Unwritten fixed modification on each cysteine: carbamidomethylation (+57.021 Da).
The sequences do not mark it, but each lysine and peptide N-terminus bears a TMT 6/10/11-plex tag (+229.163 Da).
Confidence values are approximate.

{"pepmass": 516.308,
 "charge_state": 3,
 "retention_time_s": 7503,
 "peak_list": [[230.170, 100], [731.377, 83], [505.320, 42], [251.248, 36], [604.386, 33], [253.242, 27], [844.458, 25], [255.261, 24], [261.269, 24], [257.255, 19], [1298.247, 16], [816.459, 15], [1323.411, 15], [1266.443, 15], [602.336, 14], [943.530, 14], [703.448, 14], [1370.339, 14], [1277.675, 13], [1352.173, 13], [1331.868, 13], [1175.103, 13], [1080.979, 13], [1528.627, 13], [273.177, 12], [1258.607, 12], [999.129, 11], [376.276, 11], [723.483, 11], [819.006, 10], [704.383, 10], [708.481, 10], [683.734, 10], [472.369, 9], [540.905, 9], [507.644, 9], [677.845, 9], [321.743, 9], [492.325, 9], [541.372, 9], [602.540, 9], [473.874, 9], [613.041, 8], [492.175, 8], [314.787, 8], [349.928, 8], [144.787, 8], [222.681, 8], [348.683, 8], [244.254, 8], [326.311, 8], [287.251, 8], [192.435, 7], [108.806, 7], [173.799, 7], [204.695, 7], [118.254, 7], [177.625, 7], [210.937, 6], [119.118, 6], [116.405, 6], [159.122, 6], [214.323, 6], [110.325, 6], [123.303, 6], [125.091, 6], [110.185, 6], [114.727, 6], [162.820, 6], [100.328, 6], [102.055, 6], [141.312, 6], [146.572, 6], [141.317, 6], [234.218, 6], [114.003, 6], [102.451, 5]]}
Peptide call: IGDSELVVEK, probability 99%
Molecular formula: C63[13C]8H121N13[15N]2O22; Calculated monoisotopic mass: 1545.9020 Da; Intensity explained: 34%; Bond coverage: 6 of 9; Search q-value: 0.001; Protein match: Nucleolin (MGAL_10B047439, A0A8B6EPX2); Protein positions: 290-299; Protein's organism: Mytilus galloprovincialis; Precursor neutral mass: 1545.902 Da; Stretches of unproven order: I1-S4
Fragment annotation:
- y1, 376.276
- y2, 505.320
- y3, 604.386
- y4, 703.448
- b4, 602.336
- b5, 731.377
- b6, 844.458
- b7, 943.530
- imm. E, 102.055
- tag ion, 230.170

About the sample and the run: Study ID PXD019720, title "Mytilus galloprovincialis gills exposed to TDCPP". Derived from Mytilus galloprovincialis. Sample conditions: run type: fraction series; material: gills; mixed conditions: control, solvent control (acetone) and TDCPP 10 µg/L at 7 and 28 days; extract: high pH reversed-phase peptide fraction; fraction: fraction 3. The peptides come from proteins digested with trypsin. Instrument for these spectra: LTQ Orbitrap Elite.